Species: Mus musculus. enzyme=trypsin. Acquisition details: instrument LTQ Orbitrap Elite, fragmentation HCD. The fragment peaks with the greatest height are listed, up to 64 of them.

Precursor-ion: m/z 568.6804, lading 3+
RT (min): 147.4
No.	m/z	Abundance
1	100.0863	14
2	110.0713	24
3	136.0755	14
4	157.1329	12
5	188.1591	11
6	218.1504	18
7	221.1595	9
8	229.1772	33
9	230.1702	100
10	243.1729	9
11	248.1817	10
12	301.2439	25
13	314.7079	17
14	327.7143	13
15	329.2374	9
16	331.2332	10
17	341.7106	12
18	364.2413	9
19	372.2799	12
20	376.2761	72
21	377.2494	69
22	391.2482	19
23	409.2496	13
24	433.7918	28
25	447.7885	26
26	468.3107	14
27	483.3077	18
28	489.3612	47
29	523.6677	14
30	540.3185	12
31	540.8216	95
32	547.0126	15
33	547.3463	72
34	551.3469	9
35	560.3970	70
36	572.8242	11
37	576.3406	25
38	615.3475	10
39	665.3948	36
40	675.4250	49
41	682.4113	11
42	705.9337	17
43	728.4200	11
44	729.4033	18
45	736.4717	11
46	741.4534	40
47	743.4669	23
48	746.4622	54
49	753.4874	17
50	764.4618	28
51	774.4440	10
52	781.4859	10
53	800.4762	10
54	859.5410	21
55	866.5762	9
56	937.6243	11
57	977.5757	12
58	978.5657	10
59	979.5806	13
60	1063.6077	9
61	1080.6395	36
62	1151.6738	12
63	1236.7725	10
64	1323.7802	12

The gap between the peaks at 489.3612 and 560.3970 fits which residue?
Gap of 71.0358 observed, consistent with residue mass 71.0371 for alanine (A).

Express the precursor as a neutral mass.
That works out to 1703.019 Da: (m/z − 1.00728) × 3.

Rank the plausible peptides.
* (tmt)-VRM(ox)NVLADALK(tmt): 99%

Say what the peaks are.
y1 = 376.2761 | y2 = 489.3612 | y3 = 560.3970 | y4 = 675.4250 | y5 = 746.4622 | y6 = 859.5410 | b1 = 329.2374 | b2(2+) = 243.1729 | b8(2+) = 572.8242 | b2-NH3 = 468.3107 | b3-NH3 = 615.3475 | b5-CH4SO = 781.4859 | b8-CH4SO = 1080.6395 | b9-CH4SO = 1151.6738 | a1 = 301.2439 | p-CH4SO(3+) = 547.3463 | intact tag = 230.1702

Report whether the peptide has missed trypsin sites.
1 in total, after R2.